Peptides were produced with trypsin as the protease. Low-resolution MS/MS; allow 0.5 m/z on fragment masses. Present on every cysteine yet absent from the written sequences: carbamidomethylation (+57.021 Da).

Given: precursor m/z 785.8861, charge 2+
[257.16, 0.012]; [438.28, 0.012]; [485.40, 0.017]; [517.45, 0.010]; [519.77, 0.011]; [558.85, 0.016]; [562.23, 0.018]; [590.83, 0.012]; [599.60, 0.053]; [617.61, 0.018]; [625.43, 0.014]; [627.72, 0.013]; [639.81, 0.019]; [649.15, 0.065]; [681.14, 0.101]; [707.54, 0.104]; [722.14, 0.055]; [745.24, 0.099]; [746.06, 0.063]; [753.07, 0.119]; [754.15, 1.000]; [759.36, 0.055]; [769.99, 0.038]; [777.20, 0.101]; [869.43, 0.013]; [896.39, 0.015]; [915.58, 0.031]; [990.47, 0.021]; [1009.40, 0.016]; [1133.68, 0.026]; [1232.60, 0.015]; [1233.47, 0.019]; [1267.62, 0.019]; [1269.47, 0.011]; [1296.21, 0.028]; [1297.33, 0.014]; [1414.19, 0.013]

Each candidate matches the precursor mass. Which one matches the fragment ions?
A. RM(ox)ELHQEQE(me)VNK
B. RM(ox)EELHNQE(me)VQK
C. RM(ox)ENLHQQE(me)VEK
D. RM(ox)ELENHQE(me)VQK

B

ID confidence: very likely
Peak labels:
y6 759.36
y11(2+) 707.54
b4 562.23
y2-18 257.16